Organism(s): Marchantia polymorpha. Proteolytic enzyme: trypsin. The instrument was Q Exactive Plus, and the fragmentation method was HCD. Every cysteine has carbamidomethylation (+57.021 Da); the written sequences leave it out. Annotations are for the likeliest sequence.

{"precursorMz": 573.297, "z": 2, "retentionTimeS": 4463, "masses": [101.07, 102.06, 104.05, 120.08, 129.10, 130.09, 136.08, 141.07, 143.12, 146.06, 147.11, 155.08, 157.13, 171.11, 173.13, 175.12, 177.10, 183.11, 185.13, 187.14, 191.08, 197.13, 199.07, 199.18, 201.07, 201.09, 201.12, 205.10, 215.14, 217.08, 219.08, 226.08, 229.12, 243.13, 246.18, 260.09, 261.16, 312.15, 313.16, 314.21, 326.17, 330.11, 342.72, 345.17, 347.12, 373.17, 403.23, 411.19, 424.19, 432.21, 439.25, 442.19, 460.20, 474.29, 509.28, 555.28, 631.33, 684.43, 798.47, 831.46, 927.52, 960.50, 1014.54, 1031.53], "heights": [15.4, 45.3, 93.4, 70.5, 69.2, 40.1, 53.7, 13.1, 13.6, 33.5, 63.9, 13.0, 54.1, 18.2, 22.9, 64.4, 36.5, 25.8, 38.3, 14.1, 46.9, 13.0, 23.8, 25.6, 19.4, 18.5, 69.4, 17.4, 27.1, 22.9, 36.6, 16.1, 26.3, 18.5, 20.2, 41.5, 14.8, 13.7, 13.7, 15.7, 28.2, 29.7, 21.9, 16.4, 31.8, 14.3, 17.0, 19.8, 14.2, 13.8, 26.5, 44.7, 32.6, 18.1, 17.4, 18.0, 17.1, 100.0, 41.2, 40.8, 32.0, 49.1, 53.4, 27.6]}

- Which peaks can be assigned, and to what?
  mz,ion
102.06,immonium E
104.05,immonium M
129.10,y1-H2O
130.09,y1-NH3
147.11,y1
191.08,a2
201.07,b2-H2O
219.08,b2
246.18,y2
326.17,internal PLD
330.11,b3-H2O
342.72,y6++
439.25,internal PLDI
474.29,y4
684.43,y6
798.47,y7
927.52,y8
1014.54,y9

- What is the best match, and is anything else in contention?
  MSENPLDIVK
Confidence: 99%
Not ruled out: none

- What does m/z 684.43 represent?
  At m/z 684.43: y6, corresponding to the last 6 residues (PLDIVK), charge 1+.

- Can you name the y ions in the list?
  y1, y2, y4, y6, y7, y8 and y9.

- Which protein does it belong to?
  Uncharacterized protein (Mp_5g06580, A0AAF6BFM4), residues 3215 to 3224; the same sequence is also encoded elsewhere (other genes: 1).